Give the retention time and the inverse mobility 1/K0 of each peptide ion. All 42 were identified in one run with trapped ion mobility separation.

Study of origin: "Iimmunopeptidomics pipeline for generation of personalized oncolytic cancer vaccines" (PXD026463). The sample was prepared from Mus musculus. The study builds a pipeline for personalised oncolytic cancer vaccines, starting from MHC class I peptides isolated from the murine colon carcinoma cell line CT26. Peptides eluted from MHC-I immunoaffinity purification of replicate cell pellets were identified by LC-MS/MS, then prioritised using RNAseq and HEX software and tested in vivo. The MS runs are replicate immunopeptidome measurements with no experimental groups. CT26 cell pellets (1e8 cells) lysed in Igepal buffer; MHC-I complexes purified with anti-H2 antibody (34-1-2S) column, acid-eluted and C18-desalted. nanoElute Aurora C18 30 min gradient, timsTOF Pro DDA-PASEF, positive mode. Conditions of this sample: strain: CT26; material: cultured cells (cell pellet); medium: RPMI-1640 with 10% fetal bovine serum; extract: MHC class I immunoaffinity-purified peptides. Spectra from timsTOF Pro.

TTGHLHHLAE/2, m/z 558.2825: 4.1 min, 1/K0 0.886
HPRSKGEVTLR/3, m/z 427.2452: 3.3 min, 1/K0 0.793
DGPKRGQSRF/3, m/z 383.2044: 3.3 min, 1/K0 0.761
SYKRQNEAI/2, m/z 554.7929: 9.0 min, 1/K0 0.899
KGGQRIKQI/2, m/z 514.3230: 3.3 min, 1/K0 0.865
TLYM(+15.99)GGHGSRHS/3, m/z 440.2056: 1.3 min, 1/K0 0.766
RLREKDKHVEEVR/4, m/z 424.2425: 3.3 min, 1/K0 0.783
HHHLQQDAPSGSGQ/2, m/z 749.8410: 3.6 min, 1/K0 1.014
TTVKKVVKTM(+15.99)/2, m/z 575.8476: 3.6 min, 1/K0 0.947
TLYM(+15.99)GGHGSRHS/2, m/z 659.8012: 1.9 min, 1/K0 0.989
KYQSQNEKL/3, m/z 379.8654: 5.6 min, 1/K0 0.704
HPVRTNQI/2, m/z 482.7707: 8.9 min, 1/K0 0.836
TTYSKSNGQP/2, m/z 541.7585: 3.5 min, 1/K0 0.858
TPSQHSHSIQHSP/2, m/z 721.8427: 3.5 min, 1/K0 1.019
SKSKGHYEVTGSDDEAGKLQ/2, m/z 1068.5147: 9.7 min, 1/K0 1.230
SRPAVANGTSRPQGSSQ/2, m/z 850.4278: 9.2 min, 1/K0 1.129
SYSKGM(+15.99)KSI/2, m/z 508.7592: 3.6 min, 1/K0 0.868
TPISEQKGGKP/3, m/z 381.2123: 3.9 min, 1/K0 0.753
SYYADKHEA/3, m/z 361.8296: 5.0 min, 1/K0 0.708
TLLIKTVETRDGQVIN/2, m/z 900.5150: 10.8 min, 1/K0 1.206
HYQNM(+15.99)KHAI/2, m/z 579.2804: 2.3 min, 1/K0 0.917
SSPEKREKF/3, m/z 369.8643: 1.9 min, 1/K0 0.704
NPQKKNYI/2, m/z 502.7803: 6.8 min, 1/K0 0.865
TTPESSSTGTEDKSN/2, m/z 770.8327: 3.6 min, 1/K0 1.014
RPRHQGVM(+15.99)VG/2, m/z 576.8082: 3.2 min, 1/K0 0.911
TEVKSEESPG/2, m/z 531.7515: 8.2 min, 1/K0 0.838
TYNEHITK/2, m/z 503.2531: 8.9 min, 1/K0 0.857
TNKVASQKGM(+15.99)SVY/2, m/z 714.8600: 9.5 min, 1/K0 1.025
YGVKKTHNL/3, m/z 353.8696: 4.0 min, 1/K0 0.710
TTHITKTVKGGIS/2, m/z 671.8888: 9.5 min, 1/K0 0.986
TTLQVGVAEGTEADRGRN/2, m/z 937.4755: 10.3 min, 1/K0 1.253
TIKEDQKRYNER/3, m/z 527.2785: 3.3 min, 1/K0 0.824
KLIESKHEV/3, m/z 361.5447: 9.4 min, 1/K0 0.724
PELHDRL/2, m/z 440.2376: 10.4 min, 1/K0 0.799
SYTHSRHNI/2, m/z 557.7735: 3.2 min, 1/K0 0.927
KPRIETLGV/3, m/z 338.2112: 7.2 min, 1/K0 0.716
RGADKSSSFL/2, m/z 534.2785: 10.2 min, 1/K0 0.870
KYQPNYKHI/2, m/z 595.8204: 9.6 min, 1/K0 0.913
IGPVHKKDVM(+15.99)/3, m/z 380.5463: 8.6 min, 1/K0 0.730
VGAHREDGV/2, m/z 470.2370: 3.5 min, 1/K0 0.786
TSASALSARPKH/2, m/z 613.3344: 3.8 min, 1/K0 0.995
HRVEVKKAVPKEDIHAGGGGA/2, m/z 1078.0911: 9.6 min, 1/K0 1.236